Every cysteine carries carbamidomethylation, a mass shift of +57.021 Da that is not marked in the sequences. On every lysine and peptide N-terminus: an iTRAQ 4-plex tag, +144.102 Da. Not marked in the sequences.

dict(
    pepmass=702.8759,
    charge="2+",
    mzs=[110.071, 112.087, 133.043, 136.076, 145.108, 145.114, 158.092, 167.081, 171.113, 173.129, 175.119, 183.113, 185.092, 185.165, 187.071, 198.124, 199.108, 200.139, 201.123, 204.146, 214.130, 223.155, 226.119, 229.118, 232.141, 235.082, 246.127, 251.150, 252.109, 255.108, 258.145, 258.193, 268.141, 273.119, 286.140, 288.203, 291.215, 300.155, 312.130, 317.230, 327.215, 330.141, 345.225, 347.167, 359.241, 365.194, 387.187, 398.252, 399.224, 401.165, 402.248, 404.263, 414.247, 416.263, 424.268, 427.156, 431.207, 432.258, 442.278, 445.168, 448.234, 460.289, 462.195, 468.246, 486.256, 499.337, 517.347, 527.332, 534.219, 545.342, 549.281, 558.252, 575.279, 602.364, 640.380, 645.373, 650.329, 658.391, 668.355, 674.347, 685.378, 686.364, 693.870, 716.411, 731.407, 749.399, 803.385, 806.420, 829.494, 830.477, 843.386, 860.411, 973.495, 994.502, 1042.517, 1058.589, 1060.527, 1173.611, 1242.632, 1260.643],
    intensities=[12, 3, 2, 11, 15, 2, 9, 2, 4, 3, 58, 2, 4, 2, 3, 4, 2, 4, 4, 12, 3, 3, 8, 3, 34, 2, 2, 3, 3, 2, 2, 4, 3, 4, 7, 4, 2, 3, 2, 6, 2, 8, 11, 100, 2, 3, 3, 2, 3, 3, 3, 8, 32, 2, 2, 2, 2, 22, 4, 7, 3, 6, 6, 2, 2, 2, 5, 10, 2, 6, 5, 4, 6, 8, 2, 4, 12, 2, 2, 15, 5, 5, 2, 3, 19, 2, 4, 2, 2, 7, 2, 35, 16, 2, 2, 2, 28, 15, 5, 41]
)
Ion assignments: y(1) (175.12), y(3) (347.17), y(4) (462.20), y(5) (575.28), y(6) (674.35), y(7) (803.39), y(8) (860.41), y(9) (973.50), y(10) (1060.53), y(11) (1173.61), b(1) (232.14), b(2) (345.23), b(3) (432.26), b(4) (545.34), b(5) (602.36), b(6) (731.41), b(7) (830.48), b(9) (1058.59), y(1)-17 (158.09), y(2)-17 (273.12), y(3)-17 (330.14), y(4)-17 (445.17), y(5)-17 (558.25), y(8)-17 (843.39), y(10)-18 (1042.52), b(2)-18 (327.22), b(3)-18 (414.25), b(4)-18 (527.33), a(1) (204.15), a(2) (317.23), a(3) (404.26), a(4) (517.35), p-18^2+ (693.87), internal LG (171.11), internal LS-28 (173.13), internal LS-18 (183.11), internal GE (187.07), internal LS (201.12), internal EV (229.12), internal SLG (258.15), internal GEV (286.14), internal LGE (300.16), internal SLGE (387.19), internal LGEV (399.22), internal LDGD (401.17), imm(R-17) (112.09), intact tag (145.11)
Sequences that fit:
- SLSLGEVLDGDR 0.99
PTMs: only the fixed ones
Calculated mass: 1403.7378 Da
Matched intensity: 72%
Bond coverage: 10 of 11
Neutral mass: 1403.737 Da
Order taken from the database: G10-D11

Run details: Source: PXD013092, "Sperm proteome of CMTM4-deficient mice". Taxonomy: Mus musculus. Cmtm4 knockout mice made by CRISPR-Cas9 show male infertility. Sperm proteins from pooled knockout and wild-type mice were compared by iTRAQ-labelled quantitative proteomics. Experimental condition: material: sperm; itraq mix: Cmtm4 knockout and wild type. The protease used was trypsin. Data were collected on Q Exactive.